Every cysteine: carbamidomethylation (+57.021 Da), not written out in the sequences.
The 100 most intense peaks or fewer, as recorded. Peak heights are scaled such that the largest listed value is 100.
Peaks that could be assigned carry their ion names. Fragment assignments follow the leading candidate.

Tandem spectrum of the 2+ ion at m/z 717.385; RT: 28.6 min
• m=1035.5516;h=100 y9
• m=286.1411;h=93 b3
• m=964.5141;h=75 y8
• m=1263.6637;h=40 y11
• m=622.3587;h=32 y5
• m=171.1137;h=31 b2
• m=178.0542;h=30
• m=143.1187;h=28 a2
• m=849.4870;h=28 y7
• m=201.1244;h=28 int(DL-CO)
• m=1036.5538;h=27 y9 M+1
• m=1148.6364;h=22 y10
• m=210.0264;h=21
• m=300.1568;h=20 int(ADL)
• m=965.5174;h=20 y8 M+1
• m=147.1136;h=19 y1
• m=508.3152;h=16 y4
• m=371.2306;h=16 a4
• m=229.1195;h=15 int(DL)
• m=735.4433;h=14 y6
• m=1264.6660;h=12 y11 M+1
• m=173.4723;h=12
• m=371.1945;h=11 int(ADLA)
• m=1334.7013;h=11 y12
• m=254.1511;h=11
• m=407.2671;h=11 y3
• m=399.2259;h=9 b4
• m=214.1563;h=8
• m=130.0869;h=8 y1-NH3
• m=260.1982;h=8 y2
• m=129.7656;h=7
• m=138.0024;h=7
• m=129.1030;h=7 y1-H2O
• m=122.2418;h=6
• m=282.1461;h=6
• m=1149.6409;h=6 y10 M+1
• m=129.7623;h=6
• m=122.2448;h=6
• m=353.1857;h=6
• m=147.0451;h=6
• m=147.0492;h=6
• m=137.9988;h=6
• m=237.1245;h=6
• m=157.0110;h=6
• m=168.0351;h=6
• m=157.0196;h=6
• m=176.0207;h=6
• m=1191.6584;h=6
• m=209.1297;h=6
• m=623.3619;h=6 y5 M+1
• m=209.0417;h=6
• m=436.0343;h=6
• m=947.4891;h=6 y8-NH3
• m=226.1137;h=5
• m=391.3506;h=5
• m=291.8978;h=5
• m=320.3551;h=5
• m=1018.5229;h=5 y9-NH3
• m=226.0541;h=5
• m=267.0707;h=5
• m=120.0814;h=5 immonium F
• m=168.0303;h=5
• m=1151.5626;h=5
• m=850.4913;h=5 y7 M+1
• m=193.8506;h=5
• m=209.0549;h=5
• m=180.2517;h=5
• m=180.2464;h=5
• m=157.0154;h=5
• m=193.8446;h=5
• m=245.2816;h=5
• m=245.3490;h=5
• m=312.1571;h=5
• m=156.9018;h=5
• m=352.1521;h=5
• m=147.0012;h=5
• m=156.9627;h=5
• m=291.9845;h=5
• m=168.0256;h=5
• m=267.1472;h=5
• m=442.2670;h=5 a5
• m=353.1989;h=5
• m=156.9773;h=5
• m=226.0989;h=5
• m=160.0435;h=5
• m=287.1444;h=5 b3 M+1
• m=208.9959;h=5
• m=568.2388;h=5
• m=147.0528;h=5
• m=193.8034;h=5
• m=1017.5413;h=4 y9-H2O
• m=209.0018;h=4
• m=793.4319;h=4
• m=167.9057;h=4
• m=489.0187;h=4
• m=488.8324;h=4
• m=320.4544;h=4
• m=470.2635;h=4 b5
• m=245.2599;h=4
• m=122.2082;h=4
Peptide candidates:
- VADLADNINTFIK (confidence 99%)
Calculated monoisotopic mass: 1432.7562 Da; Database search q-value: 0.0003; Observed mass: 1432.755 Da; Order not shown by the fragments: none

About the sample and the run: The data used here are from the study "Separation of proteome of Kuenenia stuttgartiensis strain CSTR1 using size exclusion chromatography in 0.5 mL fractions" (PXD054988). Sample source (organism): Candidatus Kuenenia stuttgartensis. Experimental condition: run type: fraction series; strain: CSTR1; material: cell extract; extract: size exclusion fraction F4 (0.5 mL); fraction: F4. Digested with trypsin. The peptide ions were fragmented by HCD; the mass spectrometer was Orbitrap Fusion.